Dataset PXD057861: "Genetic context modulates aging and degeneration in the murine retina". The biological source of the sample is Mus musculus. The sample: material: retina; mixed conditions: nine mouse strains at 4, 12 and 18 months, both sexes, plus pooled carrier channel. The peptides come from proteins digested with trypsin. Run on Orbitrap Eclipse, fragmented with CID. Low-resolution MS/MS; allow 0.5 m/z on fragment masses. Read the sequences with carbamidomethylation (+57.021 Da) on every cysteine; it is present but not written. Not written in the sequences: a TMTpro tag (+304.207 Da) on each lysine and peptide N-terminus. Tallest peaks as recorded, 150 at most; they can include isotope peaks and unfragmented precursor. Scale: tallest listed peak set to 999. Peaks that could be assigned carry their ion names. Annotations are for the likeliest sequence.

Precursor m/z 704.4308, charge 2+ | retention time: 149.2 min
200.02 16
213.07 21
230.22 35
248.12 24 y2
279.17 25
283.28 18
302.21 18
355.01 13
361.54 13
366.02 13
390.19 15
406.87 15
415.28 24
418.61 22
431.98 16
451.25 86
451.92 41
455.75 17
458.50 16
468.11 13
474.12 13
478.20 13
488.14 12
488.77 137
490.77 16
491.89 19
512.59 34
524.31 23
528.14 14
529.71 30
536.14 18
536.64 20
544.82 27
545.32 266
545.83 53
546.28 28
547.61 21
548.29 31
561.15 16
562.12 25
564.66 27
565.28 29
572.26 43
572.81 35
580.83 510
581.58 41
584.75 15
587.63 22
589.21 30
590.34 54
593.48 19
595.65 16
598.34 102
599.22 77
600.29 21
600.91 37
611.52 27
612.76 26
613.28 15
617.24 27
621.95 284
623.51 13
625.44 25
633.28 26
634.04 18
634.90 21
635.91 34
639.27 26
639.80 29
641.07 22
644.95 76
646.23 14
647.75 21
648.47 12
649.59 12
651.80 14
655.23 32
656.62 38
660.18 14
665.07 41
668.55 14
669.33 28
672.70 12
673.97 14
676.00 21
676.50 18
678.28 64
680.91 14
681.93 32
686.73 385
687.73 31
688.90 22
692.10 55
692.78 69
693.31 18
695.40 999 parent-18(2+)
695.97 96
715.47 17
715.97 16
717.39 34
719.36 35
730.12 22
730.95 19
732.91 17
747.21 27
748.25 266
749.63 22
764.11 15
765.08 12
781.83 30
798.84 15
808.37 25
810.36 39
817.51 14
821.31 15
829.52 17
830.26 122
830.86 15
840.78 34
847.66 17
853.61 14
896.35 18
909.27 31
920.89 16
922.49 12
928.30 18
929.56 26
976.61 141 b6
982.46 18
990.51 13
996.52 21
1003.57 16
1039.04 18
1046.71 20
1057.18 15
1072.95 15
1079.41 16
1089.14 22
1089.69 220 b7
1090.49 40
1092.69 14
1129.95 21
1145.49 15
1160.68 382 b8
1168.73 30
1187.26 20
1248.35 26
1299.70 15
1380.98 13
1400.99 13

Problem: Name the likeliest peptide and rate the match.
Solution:
1) ILLANFLAQT, probability 99%

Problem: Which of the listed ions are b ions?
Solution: b6, b7 and b8.

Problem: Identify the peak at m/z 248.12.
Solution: Peak m/z 248.12 -> y2: the last 2 residues (QT), charge 1+.

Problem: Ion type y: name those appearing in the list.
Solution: y2.

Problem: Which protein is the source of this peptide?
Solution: Glucose-6-phosphate isomerase (Gpi, P06745), residues 424 to 433; the same sequence is also encoded elsewhere (other genes: 1).